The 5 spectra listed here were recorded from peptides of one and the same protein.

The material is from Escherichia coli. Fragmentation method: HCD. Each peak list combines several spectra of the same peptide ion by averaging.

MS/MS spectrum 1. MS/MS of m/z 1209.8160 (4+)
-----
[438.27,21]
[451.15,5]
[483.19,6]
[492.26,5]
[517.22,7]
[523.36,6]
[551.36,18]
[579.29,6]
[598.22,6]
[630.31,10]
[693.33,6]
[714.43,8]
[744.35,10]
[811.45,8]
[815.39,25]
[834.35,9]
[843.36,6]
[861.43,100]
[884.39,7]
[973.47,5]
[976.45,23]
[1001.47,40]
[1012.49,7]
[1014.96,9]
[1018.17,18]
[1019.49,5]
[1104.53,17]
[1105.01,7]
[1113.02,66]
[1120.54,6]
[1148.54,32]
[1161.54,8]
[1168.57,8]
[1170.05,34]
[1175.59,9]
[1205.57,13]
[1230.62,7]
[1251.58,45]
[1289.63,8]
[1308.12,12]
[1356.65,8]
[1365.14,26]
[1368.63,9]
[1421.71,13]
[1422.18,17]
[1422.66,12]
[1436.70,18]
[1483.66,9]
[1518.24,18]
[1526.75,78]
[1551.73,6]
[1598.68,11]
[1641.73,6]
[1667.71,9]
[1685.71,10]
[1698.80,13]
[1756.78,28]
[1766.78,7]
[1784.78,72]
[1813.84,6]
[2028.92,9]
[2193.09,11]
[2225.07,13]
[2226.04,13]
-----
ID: MRNDINAWFGYDDSVPLLNLYNPVNTDFDFNAKDPANSGPYR [very strong, 99%]
Fragment ions:
438.27: internal-PLLN
451.15: internal-GYDD
483.19: internal-FGYD
492.26: y4
517.22: b4
551.36: internal-PLLNL
579.29: y5
630.31: b5
693.33: y6
714.43: internal-PLLNLY
744.35: b6
815.39: b7
834.35: b14-H2O++
843.36: b14++
861.43: y8
884.39: b15-NH3++
973.47: a8
976.45: y9
1001.47: b8
1014.96: y18++
1018.17: y27+++
1113.02: y20++
1120.54: a9
1148.54: b9
1170.05: y21++
1175.59: y11
1205.57: b10
1251.58: y22++
1289.63: y12
1308.12: y23++
1365.14: y24++
1368.63: b11
1436.70: y13
1483.66: b12
1518.24: y27-NH3++
1526.75: y27++
1551.73: y14
1598.68: b13
1667.71: b14-H2O
1685.71: b14
1698.80: y15
1756.78: a15
1766.78: b15-H2O
1784.78: b15
1813.84: y16
2028.92: y18

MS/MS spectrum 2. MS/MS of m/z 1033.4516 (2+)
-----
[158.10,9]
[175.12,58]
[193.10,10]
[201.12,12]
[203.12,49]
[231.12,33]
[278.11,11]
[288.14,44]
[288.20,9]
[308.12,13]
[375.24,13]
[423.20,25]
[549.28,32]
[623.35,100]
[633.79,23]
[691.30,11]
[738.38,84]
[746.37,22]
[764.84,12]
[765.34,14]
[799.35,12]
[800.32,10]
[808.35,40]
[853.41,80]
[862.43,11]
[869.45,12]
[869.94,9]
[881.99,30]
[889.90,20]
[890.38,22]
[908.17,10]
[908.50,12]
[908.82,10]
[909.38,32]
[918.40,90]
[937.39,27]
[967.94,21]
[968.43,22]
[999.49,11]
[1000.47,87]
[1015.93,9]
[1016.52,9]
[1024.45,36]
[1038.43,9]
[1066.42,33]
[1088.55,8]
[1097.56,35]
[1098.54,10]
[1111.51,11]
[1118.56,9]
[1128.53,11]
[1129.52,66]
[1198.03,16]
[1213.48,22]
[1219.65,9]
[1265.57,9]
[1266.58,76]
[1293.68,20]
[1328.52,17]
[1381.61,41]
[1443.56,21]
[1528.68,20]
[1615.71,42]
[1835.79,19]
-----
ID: MVGYSFDHEFN[+0.9840]DTFTVR [very strong, 99%]
Fragment ions:
175.12: y1
201.12: internal-TV
203.12: a2
231.12: b2
288.14: b3
308.12: internal-GYS
375.24: y3
623.35: y5
633.79: y10++
691.30: y11++
738.38: y6
764.84: y12++
765.34: y12++ isotope
799.35: y13-H2O++
800.32: b7
808.35: y13++
853.41: y7
889.90: y14++
890.38: y14++ isotope
909.38: y15-H2O++
918.40: y15++
937.39: b8
967.94: y16++
968.43: y16++ isotope
1000.47: y8
1024.45: prec-H2O++
1038.43: a9
1066.42: b9
1111.51: y9-H2O
1129.52: y9
1266.58: y10
1328.52: b11
1381.61: y11
1443.56: b12
1528.68: y12
1615.71: y13
1835.79: y15

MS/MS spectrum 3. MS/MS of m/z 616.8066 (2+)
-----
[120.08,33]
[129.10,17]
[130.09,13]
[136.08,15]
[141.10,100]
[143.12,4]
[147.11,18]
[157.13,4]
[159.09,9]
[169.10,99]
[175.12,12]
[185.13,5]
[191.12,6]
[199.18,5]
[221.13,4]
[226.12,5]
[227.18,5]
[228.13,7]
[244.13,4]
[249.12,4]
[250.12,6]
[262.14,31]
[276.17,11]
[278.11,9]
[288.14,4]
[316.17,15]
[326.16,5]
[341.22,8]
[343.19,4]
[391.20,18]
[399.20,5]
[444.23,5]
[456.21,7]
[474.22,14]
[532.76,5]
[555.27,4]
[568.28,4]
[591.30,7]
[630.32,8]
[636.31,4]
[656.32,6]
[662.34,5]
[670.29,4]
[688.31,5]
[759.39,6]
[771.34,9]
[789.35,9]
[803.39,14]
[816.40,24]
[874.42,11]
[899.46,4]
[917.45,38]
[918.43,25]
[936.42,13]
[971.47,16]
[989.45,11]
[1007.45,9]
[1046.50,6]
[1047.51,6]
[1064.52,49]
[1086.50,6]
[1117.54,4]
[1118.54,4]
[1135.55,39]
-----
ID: PAFTWRPDDK [very strong, 99%]
Fragment ions:
120.08: immonium F
129.10: y1-H2O
130.09: y1-NH3
141.10: a2
147.11: y1
159.09: immonium W
169.10: b2
221.13: internal-FT-CO
244.13: y2-H2O
249.12: internal-FT
262.14: y2
288.14: internal-TW
316.17: b3
343.19: internal-WR
399.20: b4-H2O
444.23: internal-TWR
456.21: y4-H2O
474.22: y4
532.76: y8++
555.27: internal-WRPD
568.28: y9++
591.30: internal-FTWR
630.32: y5
759.39: b6
816.40: y6
917.45: y7
971.47: b8
1046.50: y8-H2O
1047.51: y8-H2O isotope
1064.52: y8
1086.50: b9
1117.54: y9-H2O
1118.54: y9-NH3
1135.55: y9

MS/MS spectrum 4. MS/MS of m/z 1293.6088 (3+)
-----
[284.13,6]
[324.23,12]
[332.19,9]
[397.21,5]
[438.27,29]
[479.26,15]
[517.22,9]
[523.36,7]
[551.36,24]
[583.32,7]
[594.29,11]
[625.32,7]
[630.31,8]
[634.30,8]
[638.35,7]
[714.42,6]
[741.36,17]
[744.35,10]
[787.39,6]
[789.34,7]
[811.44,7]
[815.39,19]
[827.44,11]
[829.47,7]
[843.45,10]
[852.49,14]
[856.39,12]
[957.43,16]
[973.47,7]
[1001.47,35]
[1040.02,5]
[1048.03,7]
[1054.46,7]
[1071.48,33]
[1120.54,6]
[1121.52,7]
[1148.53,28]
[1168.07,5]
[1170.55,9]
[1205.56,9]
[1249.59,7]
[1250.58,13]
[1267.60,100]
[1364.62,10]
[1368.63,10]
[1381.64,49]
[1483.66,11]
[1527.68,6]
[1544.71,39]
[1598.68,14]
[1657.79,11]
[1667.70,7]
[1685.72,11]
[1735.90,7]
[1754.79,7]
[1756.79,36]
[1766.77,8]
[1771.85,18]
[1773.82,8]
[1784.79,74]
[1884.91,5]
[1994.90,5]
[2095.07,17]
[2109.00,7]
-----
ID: MRNDINAWFGYDDSVPLLNLYNPVNTDFDFNAK [very strong, 99%]
Fragment ions:
324.23: internal-PLL
332.19: y3
438.27: internal-PLLN
479.26: y4
517.22: b4
551.36: internal-PLLNL
594.29: y5
630.31: b5
634.30: y11++
714.42: internal-PLLNLY
741.36: y6
744.35: b6
787.39: a7
815.39: b7
856.39: y7
957.43: y8
973.47: a8
1001.47: b8
1048.03: y18++
1071.48: y9
1120.54: a9
1148.53: b9
1168.07: b20++
1170.55: y10
1205.56: b10
1249.59: b21++
1250.58: y11-NH3
1267.60: y11
1364.62: y12-NH3
1368.63: b11
1381.64: y12
1483.66: b12
1527.68: y13-NH3
1544.71: y13
1598.68: b13
1657.79: y14
1667.70: b14-H2O
1685.72: b14
1754.79: y15-NH3
1756.79: a15
1766.77: b15-H2O
1771.85: y15
1784.79: b15
1884.91: y16
1994.90: b17
2095.07: y18

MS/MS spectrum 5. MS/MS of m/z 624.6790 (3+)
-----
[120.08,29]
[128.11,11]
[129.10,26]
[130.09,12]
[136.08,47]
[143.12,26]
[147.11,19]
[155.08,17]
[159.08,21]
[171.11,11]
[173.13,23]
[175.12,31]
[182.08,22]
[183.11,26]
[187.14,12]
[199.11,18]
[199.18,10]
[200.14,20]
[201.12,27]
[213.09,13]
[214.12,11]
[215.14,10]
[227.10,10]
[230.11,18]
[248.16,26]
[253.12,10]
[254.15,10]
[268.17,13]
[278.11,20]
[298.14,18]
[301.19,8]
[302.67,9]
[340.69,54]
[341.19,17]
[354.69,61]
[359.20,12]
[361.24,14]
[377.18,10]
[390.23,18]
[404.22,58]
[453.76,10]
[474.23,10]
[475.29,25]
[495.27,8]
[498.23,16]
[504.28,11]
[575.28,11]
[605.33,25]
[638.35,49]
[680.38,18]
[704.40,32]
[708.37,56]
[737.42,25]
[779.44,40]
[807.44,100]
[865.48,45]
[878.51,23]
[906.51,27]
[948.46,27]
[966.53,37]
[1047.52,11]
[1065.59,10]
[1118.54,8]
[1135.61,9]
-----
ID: PEDRPIVVTGAVYNLTK [very strong, 99%]
Fragment ions:
129.10: y1-H2O
130.09: y1-NH3
136.08: immonium Y
143.12: internal-AV-CO
147.11: y1
159.08: internal-TG
171.11: internal-AV
173.13: internal-VT-CO
183.11: internal-VT-H2O
187.14: internal-LT-CO
199.11: a2
201.12: internal-VT
215.14: internal-LT
227.10: b2
230.11: internal-TGA
248.16: y2
278.11: internal-YN
298.14: b5++
354.69: b6++
361.24: y3
377.18: internal-VYN
404.22: b7++
453.76: b8++
475.29: y4
495.27: b9-H2O++
498.23: b4
504.28: b9++
638.35: y5
680.38: a6
708.37: b6
737.42: y6
779.44: a7
807.44: b7
865.48: y8
878.51: a8
906.51: b8
966.53: y9
1065.59: y10
1135.61: b11

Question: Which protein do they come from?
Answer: Ferrichrome outer membrane transporter/phage receptor (fhuA, P06971).

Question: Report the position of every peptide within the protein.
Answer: PAFTWRPDDK (250-259), MVGYSFDHEFNDTFTVR (314-330), MRNDINAWFGYDDSVPLLNLYNPVNTDFDFNAK (416-448), MRNDINAWFGYDDSVPLLNLYNPVNTDFDFNAKDPANSGPYR (416-457), PEDRPIVVTGAVYNLTK (562-578).

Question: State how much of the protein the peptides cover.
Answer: Of 747 residues, they cover 86 (12%).